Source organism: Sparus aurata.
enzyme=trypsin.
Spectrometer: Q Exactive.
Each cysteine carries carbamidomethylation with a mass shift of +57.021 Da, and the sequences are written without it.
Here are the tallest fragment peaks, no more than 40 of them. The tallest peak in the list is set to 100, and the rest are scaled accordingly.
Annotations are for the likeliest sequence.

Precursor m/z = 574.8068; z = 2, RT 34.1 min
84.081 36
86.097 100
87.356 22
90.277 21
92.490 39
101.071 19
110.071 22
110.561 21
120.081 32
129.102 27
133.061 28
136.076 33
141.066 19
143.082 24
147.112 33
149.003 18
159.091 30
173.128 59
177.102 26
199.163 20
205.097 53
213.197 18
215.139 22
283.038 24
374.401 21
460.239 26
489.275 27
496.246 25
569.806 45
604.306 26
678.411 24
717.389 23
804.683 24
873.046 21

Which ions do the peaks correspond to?
147.11: y1
489.28: y4
604.31: y5
717.39: y6
205.10: b2
129.10: y1-H2O
177.10: a2
84.08: imm(K-NH3)
86.10: imm(L/I)
101.07: imm(Q)
120.08: imm(F)

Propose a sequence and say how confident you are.
  GFVQLDEGRK - 99%

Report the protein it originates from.
Arginine--tRNA ligase, cytoplasmic (RARS1, A0A671U902), residues 361 to 370.

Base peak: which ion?
m/z 86.097 = imm(L/I); the immonium ion of leucine or isoleucine.